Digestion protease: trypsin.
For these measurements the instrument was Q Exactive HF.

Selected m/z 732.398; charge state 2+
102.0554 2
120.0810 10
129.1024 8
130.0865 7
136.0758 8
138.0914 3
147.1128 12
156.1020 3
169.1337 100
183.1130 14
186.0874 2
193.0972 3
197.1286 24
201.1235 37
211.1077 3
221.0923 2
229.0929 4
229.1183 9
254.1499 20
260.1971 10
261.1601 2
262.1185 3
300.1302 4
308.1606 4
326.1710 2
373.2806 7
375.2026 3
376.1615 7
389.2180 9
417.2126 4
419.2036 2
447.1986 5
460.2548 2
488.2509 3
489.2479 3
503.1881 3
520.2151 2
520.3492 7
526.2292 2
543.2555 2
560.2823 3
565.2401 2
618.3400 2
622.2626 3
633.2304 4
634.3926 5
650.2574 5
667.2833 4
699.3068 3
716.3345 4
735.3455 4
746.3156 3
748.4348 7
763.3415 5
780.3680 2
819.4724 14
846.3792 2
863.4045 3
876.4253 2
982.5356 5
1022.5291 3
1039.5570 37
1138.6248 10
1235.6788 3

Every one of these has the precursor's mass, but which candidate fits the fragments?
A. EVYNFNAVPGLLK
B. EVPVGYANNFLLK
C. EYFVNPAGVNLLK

Answer B: EVPVGYANNFLLK.

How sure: 99%
Assignments:
ion	m/z
int(VP-CO)	169.13
a2	201.12
y9	1039.56
int(VP)	197.13
int(PVG)	254.15
y7	819.47
y1	147.11
imm(F)	120.08
y10	1138.62
y2	260.20
b2	229.12
y1-H2O	129.10
imm(Y)	136.08
int(NNF)	376.16
y1-NH3	130.09
y4	520.35
y6	748.43
y3	373.28
y8	982.54
int(ANNF)	447.20
y5	634.39
int(NN)	229.09
b3-H2O	308.16
int(ANN)	300.13
int(PVGY)	417.21
y11	1235.68
b2-H2O	211.11
int(NF)	262.12
int(NFL)	375.20
y9-NH3	1022.53
int(PVGYA)	488.25
int(NNFL)	489.25
int(GY-CO)	193.10
a1	102.06
int(GY)	221.09
b3	326.17
int(AN)	186.09
y11(2+)	618.34
int(FL)	261.16